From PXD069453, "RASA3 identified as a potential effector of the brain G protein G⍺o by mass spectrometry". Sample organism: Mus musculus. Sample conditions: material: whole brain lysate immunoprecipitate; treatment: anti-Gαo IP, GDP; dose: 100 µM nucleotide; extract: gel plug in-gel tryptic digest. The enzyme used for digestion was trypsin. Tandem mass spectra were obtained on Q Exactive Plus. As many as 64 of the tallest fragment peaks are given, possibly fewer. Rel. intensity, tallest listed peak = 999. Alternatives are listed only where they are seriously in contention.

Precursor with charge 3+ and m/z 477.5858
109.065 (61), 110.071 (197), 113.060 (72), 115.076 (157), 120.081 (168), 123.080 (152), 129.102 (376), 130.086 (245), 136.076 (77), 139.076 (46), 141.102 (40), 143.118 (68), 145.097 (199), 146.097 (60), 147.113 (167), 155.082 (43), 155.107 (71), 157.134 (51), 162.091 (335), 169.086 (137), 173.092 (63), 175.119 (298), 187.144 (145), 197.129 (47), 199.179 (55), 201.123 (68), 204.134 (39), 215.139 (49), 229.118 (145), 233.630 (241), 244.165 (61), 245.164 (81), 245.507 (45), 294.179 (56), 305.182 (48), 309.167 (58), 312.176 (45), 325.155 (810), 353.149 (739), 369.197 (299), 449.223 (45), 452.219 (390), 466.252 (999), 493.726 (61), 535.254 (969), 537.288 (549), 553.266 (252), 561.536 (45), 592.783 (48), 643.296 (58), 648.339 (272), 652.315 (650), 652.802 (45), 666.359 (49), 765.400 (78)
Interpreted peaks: y1 +R = 175.12; y2 +H = 312.18; y3 +G = 369.20; y4 +P = 466.25; y4^2+ = 233.63; y5 +A = 537.29; y6 +D = 652.32; y7 +I = 765.40; b2 +(+26)-YY = 353.15; b3 +V = 452.22; b4 +T = 553.27; y4-NH3 = 449.22; b4-H2O = 535.25; b5-H2O = 648.34; a1 = 162.09; a2 = 325.16; internal PG = 155.08; internal TI-CO = 187.14; internal TI-H2O = 197.13; internal VT = 201.12; internal TI = 215.14; internal ID = 229.12; Imm-H = 110.07; Imm-Y = 136.08
Proposed sequence: (+26)-YYVTIIDAPGHR
Confidence: good, 90%
Modifications: an acetaldehyde adduct on the N-terminus
Calculated monoisotopic mass: 1429.7354 Da
Precursor error: +0.1 ppm
Explained intensity: 73%
Cleavages seen: 10 of 11
Protein match: Elongation factor 1-alpha 1 (Eef1a1, P10126)
Taxon: Mus musculus
Neutral mass: 1429.736 Da
Residues the ladder does not order: Y1-Y2